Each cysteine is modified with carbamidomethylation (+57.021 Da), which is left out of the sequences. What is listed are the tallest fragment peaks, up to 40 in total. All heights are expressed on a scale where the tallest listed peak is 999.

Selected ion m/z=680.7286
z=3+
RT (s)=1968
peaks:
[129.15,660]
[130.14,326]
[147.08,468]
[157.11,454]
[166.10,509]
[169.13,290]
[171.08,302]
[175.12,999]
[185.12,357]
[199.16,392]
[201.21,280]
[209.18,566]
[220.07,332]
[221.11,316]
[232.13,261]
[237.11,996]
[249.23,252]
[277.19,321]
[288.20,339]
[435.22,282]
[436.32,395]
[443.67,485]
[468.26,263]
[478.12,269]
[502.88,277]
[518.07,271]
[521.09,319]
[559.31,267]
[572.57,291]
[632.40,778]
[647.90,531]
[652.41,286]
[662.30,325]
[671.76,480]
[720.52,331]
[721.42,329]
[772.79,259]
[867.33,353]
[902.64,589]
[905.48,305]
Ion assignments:
147.08	y1
652.41	y6
632.40	y11^2
559.31	y15^3
867.33	y16^2
902.64	y17^2
647.90	y18^3
237.11	b2
478.12	b5
662.30	b7
518.07	b10^2
129.15	y1-H2O
209.18	a2
Candidate sequences:
- VHAGLLADTRKPEHLAALK, confident
Molecular formula: C91H154N28O25; Theoretical neutral mass: 2039.1640 Da; Precursor mass error: -0.0 ppm; Explained intensity: 39%; Cleavages seen: 10 of 18; From protein: Bifunctional purine biosynthesis protein PurH (purH, I7GFE4); Residues: 75-93; Protein's organism: Mycolicibacterium smegmatis

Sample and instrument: The sample was prepared from Mycolicibacterium smegmatis. Sample details: material: whole cells; medium: Middlebrook 7H9; time: mid-exponential phase (OD600 0.8); genotype: wild type. The peptides come from proteins digested with trypsin. The instrument used was Orbitrap Fusion. Low-resolution MS/MS; allow 0.5 m/z on fragment masses.